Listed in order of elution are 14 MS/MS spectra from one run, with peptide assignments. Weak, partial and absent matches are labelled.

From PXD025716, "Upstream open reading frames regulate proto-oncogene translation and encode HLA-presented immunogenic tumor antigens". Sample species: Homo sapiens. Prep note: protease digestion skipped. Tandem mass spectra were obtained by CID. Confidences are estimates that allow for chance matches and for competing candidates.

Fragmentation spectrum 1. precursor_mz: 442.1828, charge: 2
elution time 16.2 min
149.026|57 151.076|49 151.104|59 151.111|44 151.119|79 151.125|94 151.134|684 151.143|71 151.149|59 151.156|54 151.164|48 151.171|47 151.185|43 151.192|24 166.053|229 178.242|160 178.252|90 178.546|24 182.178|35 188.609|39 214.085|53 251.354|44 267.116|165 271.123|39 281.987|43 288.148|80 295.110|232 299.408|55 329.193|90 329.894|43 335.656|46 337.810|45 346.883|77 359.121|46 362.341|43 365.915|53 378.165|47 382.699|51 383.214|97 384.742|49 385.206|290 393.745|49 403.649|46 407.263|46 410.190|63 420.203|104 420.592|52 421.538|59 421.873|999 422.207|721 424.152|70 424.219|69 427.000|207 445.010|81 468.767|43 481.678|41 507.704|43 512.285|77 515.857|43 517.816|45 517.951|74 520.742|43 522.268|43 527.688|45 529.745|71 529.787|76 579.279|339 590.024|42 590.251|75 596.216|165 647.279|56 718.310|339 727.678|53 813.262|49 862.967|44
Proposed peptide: MRMGGGGAM[Oxidation] [strong]
Molecular formula: C32H58N12O11S3
Monoisotopic mass: 882.3510 Da
Precursor mass error: +0.0 ppm
Taxon: Homo sapiens
Stretches of unproven order: M1-R2, M3-G5
Fragment assignments: y(1) 166.053, b(5)++ 267.116, b(2)-NH3 271.123, b(2) 288.148, b(6) 590.251, y(7) 596.216, b(7) 647.279, b(8) 718.310

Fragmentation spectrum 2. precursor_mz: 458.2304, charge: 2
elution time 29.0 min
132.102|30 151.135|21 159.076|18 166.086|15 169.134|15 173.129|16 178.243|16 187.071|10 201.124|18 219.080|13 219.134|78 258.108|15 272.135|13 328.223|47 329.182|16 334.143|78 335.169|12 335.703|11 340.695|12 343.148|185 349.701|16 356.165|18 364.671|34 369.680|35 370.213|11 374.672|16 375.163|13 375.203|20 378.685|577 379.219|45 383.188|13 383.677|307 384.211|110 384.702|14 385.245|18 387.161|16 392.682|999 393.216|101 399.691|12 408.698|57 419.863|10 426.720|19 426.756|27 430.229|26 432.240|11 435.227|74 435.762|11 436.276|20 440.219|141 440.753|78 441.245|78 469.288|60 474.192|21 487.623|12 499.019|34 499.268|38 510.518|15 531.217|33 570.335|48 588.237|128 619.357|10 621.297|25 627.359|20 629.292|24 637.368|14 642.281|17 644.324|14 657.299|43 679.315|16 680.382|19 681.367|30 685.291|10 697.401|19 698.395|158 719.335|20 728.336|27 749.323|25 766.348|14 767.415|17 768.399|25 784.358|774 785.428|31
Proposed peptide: DRDSGGPVL [very strong]
Molecular formula: C37H62N12O15
Monoisotopic mass: 914.4458 Da
Precursor mass error: +0.5 ppm
Taxon: Homo sapiens
Stretches of unproven order: D1-R2
Fragment assignments: y(1) 132.102, b(2) 272.135, y(3) 328.223, b(7)-H2O++ 334.143, b(7)++ 343.148, b(8)-H2O++ 383.677, y(4) 385.245, b(3) 387.161, b(8)++ 392.682, b(4) 474.192, b(5) 531.217, b(6) 588.237, y(7) 644.324, a(7) 657.299, b(7) 685.291, b(8)-H2O 766.348, b(8) 784.358
Further peaks fit a co-eluting peptide: QRAITGASL (2+), giving y(2) 219.134, b(4) 469.288, b(5) 570.335, b(6) 627.359, b(7) 698.395, b(8) 785.428

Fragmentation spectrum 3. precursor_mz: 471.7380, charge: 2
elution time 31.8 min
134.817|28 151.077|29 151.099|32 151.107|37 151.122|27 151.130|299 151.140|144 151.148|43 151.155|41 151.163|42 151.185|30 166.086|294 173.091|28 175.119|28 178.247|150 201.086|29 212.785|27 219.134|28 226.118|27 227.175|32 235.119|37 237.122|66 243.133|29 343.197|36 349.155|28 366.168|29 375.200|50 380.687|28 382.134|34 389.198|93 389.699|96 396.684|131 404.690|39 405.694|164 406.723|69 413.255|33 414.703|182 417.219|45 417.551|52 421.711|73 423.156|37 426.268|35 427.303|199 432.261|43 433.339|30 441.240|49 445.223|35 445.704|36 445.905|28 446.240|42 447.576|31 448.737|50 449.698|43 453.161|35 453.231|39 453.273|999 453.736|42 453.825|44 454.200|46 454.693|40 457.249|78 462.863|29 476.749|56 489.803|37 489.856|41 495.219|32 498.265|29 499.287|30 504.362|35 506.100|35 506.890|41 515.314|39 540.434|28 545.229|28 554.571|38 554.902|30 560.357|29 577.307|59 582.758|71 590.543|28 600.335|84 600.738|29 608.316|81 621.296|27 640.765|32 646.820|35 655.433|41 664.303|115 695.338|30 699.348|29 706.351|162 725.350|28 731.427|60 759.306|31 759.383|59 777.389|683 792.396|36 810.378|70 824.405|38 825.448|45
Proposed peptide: IPHTQEAF [very weak]
Fragment assignments: y(1) 166.086, y(2) 237.122, y(3) 366.168, b(7)-NH3++ 380.687, b(7)++ 389.198, b(5) 577.307, internal-PHTQEA 664.303, b(6) 706.351, b(7)-H2O 759.383, b(7) 777.389

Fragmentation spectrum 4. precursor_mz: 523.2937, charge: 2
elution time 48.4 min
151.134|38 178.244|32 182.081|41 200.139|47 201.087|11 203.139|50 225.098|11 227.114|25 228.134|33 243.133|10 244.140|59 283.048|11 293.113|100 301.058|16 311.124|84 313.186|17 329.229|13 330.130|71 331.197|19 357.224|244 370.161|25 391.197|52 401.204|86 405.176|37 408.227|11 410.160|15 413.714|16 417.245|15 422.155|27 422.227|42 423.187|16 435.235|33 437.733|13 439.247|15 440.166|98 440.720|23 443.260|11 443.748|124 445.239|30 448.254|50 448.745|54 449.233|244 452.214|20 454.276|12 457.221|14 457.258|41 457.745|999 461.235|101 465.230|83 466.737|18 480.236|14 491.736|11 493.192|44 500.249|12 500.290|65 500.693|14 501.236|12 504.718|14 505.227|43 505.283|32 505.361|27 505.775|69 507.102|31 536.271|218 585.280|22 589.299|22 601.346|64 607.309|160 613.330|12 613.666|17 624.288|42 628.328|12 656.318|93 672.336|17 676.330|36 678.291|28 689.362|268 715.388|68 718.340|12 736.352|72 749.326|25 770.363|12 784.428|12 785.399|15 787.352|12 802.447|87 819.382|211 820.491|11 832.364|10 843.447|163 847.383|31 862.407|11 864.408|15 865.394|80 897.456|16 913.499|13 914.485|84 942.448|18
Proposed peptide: SRIPFNQAL [very strong]
Molecular formula: C47H76N14O13
Monoisotopic mass: 1044.5716 Da
Precursor mass error: +1.2 ppm
Taxon: Homo sapiens
Stretches of unproven order: S1-R2
Fragment assignments: y(2) 203.139, b(2)-NH3 227.114, b(2) 244.140, y(3)-H2O 313.186, a(3) 329.229, y(3) 331.197, b(3) 357.224, b(7)-NH3++ 413.714, b(7)++ 422.227, y(4) 445.239, b(8)-H2O++ 448.745, b(8)-NH3++ 449.233, b(4) 454.276, b(8)++ 457.745, b(5) 601.346, y(6)-NH3 672.336, y(6) 689.362, b(6) 715.388, y(7) 802.447, b(7) 843.447, b(8)-NH3 897.456, b(8) 914.485
Further peaks fit a co-eluting peptide: SATYIAEEY (2+), giving y(1) 182.081, y(2) 311.124, b(4) 423.187, y(3) 440.166, b(5) 536.271, b(6) 607.309, y(5) 624.288, b(7) 736.352, y(6) 787.352, b(8) 865.394

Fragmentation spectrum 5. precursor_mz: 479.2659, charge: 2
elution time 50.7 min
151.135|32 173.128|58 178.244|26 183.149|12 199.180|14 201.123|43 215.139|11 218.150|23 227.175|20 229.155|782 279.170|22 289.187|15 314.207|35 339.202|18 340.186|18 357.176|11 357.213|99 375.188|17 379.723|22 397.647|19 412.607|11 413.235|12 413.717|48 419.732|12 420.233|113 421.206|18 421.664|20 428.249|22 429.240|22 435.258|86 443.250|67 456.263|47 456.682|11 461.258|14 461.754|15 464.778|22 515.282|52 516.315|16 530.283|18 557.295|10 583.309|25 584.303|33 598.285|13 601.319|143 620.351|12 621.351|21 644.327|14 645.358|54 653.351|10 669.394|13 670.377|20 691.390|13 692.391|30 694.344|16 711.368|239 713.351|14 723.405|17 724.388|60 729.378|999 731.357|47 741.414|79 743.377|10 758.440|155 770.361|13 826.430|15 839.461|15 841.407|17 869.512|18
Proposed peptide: LLSESAQPL [very strong]
Molecular formula: C42H72N10O15
Monoisotopic mass: 956.5179 Da
Precursor mass error: -0.6 ppm
Taxon: Homo sapiens
Stretches of unproven order: none
Fragment assignments: a(2) 199.180, b(2) 227.175, y(2) 229.155, b(3) 314.207, y(3)-H2O 339.202, y(3)-NH3 340.186, y(3) 357.213, y(4) 428.249, b(4) 443.250, y(5) 515.282, b(5) 530.283, b(6)-H2O 583.309, b(6) 601.319, y(6) 644.327, b(7)-H2O 711.368, y(7)-H2O 713.351, b(7) 729.378, y(7) 731.357, b(8) 826.430
Further peaks fit a co-eluting peptide: SLLENIAKA (2+), giving b(2) 201.123, y(2) 218.150, y(3) 289.187, y(5) 516.315, b(5) 557.295, y(6) 645.358, b(6) 670.377, b(7) 741.414, y(7) 758.440, b(8) 869.512

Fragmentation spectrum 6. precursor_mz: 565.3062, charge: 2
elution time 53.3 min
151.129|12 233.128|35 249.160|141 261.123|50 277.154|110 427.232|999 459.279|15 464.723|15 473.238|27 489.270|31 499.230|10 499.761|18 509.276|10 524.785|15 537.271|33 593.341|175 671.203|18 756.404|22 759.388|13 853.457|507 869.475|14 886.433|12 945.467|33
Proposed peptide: YLPYPIHQV [strong]
Molecular formula: C56H80N12O13
Monoisotopic mass: 1128.5968 Da
Precursor mass error: +0.9 ppm
Taxon: Homo sapiens
Stretches of unproven order: Y1-L2, P5-V9
Fragment assignments: internal-PY-CO 233.128, a(2) 249.160, internal-PY 261.123, b(2) 277.154, y(7)++ 427.232, a(4) 509.276, b(4) 537.271, y(5) 593.341, y(6) 756.404, y(7) 853.457

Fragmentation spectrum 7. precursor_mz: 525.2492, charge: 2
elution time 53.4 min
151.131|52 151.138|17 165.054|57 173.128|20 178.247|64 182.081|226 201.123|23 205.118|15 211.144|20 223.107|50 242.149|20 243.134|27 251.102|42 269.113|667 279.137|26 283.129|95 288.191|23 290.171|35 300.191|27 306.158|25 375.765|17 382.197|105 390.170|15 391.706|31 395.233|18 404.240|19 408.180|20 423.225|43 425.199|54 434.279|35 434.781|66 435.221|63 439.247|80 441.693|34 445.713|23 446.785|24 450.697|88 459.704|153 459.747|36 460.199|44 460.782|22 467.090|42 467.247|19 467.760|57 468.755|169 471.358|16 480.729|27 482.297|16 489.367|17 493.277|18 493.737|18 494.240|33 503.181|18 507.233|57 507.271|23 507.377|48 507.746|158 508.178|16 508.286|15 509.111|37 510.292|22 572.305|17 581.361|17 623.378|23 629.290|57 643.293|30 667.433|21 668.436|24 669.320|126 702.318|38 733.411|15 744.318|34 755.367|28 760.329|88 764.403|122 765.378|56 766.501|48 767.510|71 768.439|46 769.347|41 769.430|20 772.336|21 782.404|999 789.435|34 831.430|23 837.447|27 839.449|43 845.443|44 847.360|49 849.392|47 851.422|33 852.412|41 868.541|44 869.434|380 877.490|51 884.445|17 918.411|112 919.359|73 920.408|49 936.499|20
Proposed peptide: ERDDLMSAL [strong]
Molecular formula: C42H72N12O17S
Monoisotopic mass: 1048.4859 Da
Precursor mass error: -2.0 ppm
Taxon: Homo sapiens
Stretches of unproven order: E1-L5
Fragment assignments: y(3) 290.171, b(8)-H2O++ 450.697, b(8)++ 459.704, b(5) 629.290, b(6) 760.329, b(7) 847.360
Further peaks fit a co-eluting peptide: QPSENLISY (2+), giving y(1) 182.081, y(2) 269.113, y(3) 382.197, b(6) 669.320, b(7) 782.404, b(8) 869.434

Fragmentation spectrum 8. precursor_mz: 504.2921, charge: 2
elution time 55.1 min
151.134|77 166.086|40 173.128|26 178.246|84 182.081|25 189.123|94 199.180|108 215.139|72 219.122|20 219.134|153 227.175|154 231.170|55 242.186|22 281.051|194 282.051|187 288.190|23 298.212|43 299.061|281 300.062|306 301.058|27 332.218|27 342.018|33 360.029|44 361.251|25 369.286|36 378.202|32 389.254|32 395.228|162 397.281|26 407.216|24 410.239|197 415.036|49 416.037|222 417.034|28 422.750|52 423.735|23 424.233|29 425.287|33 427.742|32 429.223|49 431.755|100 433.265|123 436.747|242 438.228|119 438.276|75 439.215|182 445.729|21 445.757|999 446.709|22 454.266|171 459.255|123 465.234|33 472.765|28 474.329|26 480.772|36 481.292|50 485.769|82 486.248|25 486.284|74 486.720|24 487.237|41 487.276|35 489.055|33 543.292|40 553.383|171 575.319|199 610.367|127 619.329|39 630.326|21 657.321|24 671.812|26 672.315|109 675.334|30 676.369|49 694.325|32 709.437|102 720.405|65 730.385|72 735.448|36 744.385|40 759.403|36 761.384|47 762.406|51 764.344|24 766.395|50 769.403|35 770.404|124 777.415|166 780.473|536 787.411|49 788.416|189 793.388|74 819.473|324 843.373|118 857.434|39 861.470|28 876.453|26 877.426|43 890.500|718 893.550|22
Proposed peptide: KLFGETTLV [very strong]
Molecular formula: C47H78N10O14
Monoisotopic mass: 1006.5699 Da
Precursor mass error: -0.2 ppm
Taxon: Homo sapiens
Stretches of unproven order: K1-L2, G4-E5
Fragment assignments: y(2) 231.170, b(2) 242.186, y(3) 332.218, b(3) 389.254, y(4) 433.265, b(8)-H2O++ 436.747, b(8)++ 445.757, b(5) 575.319, y(6) 619.329, b(6) 676.369, b(7)-H2O 759.403, y(7) 766.395, b(7) 777.415, y(8)-H2O 861.470, b(8) 890.500
Further peaks fit a co-eluting peptide: FVPAQSYPV (2+), giving y(2) 215.139, y(3) 378.202, y(4) 465.234, b(5) 543.292, b(6) 630.326, y(7) 761.384, b(7) 793.388

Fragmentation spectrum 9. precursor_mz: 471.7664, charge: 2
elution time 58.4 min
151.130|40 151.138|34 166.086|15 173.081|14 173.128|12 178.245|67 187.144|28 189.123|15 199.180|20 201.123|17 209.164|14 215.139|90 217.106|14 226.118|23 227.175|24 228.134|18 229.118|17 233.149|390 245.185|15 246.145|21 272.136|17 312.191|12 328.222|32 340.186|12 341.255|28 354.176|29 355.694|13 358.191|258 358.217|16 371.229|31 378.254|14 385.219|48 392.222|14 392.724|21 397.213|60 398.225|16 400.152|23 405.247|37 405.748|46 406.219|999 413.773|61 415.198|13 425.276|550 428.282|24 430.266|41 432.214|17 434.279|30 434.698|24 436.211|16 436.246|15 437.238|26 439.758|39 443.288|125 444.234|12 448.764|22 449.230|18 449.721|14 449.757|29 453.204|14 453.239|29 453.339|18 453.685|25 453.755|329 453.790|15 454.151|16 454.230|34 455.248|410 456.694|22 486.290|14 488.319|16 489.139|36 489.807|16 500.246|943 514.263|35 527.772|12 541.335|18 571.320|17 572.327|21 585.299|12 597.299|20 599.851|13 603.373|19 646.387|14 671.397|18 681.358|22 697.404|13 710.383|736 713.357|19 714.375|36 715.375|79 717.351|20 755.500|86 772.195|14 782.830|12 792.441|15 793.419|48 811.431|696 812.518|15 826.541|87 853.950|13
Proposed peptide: DRIDPLTL [very strong]
Molecular formula: C41H71N11O14
Monoisotopic mass: 941.5182 Da
Precursor mass error: +0.1 ppm
Taxon: Homo sapiens
Stretches of unproven order: D1-R2
Fragment assignments: internal-ID-CO 201.123, y(2)-H2O 215.139, internal-ID 229.118, y(2) 233.149, b(2) 272.136, internal-PLT 312.191, y(3)-H2O 328.222, b(6)++ 355.694, b(3) 385.219, b(7)-H2O++ 397.213, y(7)-H2O++ 405.247, b(7)++ 406.219, y(4)-H2O 425.276, y(4) 443.288, b(4) 500.246, b(5) 597.299, y(6) 671.397, b(6) 710.383, b(7)-H2O 793.419, b(7) 811.431

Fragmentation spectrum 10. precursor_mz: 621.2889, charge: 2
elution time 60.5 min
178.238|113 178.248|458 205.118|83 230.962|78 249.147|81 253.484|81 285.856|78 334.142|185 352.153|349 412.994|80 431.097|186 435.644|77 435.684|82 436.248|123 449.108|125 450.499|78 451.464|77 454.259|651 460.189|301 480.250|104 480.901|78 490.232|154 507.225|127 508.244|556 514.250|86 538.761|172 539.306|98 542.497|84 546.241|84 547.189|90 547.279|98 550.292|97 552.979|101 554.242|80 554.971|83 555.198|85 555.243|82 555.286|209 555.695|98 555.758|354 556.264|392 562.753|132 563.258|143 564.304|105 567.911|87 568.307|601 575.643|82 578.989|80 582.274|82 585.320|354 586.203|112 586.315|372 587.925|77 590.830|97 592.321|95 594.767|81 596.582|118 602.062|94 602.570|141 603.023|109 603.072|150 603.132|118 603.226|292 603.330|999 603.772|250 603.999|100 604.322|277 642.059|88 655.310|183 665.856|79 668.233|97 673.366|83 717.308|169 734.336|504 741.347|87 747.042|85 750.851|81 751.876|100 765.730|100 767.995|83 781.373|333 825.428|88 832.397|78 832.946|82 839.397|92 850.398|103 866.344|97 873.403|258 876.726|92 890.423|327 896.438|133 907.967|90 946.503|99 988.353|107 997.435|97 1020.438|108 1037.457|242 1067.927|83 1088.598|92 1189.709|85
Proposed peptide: YVEDNLGVM[Oxidation]SV [strong]
Molecular formula: C53H84N12O20S
Monoisotopic mass: 1240.5646 Da
Precursor mass error: -1.1 ppm
Taxon: Homo sapiens
Stretches of unproven order: Y1-E3, D4-L6, G7-V8, S10-V11
Fragment assignments: y(2) 205.118, y(3)-H2O 334.142, y(3) 352.153, y(5)-H2O 490.232, y(5) 508.244, b(6)-NH3 717.308, b(6) 734.336, y(8) 850.398, b(8)-NH3 873.403, b(8) 890.423, b(9)-NH3 1020.438, b(9) 1037.457

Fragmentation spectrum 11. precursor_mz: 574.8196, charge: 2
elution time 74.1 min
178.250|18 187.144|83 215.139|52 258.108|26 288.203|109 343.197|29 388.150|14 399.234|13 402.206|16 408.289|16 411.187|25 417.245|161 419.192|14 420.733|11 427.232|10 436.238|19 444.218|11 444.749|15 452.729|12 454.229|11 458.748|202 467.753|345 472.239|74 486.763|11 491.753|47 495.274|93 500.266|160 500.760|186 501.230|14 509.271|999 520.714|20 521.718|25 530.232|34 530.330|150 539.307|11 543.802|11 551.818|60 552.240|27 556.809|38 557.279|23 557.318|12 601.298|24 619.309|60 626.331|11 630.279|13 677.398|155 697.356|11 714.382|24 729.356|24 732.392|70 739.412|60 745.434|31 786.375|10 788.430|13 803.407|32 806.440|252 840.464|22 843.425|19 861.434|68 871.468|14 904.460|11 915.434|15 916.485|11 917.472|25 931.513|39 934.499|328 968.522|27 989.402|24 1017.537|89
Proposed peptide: TLQEFLERI [very strong]
Molecular formula: C52H85N13O16
Monoisotopic mass: 1147.6237 Da
Precursor mass error: +0.8 ppm
Taxon: Homo sapiens
Stretches of unproven order: T1-L2
Fragment assignments: a(2) 187.144, b(2) 215.139, internal-QE 258.108, y(2) 288.203, b(3) 343.197, y(3)-H2O 399.234, y(3) 417.245, b(4)-H2O 454.229, y(7)-H2O++ 458.748, y(7)++ 467.753, b(4) 472.239, b(8)-H2O++ 500.266, b(8)-NH3++ 500.760, b(8)++ 509.271, y(4) 530.330, b(5)-H2O 601.298, b(5) 619.309, y(5) 677.398, b(6)-H2O 714.382, b(6) 732.392, y(6)-H2O 788.430, y(6) 806.440, b(7)-H2O 843.425, b(7) 861.434, y(7)-H2O 916.485, y(7)-NH3 917.472, y(7) 934.499, b(8) 1017.537

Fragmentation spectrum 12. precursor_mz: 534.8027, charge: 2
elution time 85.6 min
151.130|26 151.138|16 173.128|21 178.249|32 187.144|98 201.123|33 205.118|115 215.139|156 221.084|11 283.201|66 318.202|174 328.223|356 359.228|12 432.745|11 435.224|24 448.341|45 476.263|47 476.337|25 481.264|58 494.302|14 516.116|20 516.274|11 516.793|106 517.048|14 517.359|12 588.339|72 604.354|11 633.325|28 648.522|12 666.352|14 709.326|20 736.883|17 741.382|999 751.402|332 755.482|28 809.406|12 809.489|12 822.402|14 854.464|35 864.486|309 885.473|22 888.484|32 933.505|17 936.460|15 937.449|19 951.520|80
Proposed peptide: TLIPYYISV [very strong]
Molecular formula: C53H81N9O14
Monoisotopic mass: 1067.5903 Da
Precursor mass error: +0.5 ppm
Taxon: Homo sapiens
Stretches of unproven order: T1-L2, P4-Y5
Fragment assignments: internal-IS-CO 173.128, a(2) 187.144, internal-IS 201.123, y(2) 205.118, b(2) 215.139, y(3) 318.202, b(3) 328.223, y(4) 481.264, b(5) 588.339, y(6) 741.382, b(6) 751.402, y(7) 854.464, b(7) 864.486, b(8)-H2O 933.505, b(8) 951.520

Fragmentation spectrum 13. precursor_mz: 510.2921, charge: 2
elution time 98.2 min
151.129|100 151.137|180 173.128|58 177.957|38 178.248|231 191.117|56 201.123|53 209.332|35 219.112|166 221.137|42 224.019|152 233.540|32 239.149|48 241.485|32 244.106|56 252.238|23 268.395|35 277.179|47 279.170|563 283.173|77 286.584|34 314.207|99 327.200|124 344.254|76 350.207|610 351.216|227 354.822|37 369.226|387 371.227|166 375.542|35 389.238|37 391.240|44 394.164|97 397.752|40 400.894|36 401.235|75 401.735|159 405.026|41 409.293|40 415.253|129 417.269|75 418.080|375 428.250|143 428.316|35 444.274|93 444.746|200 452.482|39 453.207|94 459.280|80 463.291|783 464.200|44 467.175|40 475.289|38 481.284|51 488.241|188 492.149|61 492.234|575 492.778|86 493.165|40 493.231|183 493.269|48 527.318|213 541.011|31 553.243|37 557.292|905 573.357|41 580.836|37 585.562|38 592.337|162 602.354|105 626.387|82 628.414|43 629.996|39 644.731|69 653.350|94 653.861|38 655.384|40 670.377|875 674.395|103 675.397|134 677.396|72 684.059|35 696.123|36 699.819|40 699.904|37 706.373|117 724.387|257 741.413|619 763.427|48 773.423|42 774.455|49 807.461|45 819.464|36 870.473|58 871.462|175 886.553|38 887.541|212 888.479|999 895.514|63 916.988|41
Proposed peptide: SLLNEIAFL [very strong]
Molecular formula: C48H78N10O14
Monoisotopic mass: 1018.5699 Da
Precursor mass error: -0.2 ppm
Taxon: Homo sapiens
Stretches of unproven order: S1-L2
Fragment assignments: a(2) 173.128, internal-AF-CO 191.117, b(2) 201.123, internal-AF 219.112, y(2) 279.170, b(3) 314.207, y(3) 350.207, b(4) 428.250, y(4) 463.291, b(5) 557.292, y(5) 592.337, b(6)-NH3 653.350, b(6) 670.377, y(6) 706.373, b(7)-NH3 724.387, b(7) 741.413, y(7) 819.464, b(8)-H2O 870.473, b(8)-NH3 871.462, b(8) 888.479

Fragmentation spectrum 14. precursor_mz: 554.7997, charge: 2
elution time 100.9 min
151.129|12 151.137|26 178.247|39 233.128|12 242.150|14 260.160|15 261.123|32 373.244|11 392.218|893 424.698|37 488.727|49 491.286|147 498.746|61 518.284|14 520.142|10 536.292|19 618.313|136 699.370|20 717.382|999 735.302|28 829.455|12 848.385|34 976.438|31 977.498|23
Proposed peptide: FLEDLVPYL [strong]
Molecular formula: C55H81N9O15
Monoisotopic mass: 1107.5852 Da
Precursor mass error: -0.3 ppm
Taxon: Homo sapiens
Stretches of unproven order: F1-L5, P7-Y8
Fragment assignments: internal-PY-CO 233.128, internal-PY 261.123, y(3) 392.218, y(4) 491.286, b(5) 618.313, b(6)-H2O 699.370, b(6) 717.382, b(8) 977.498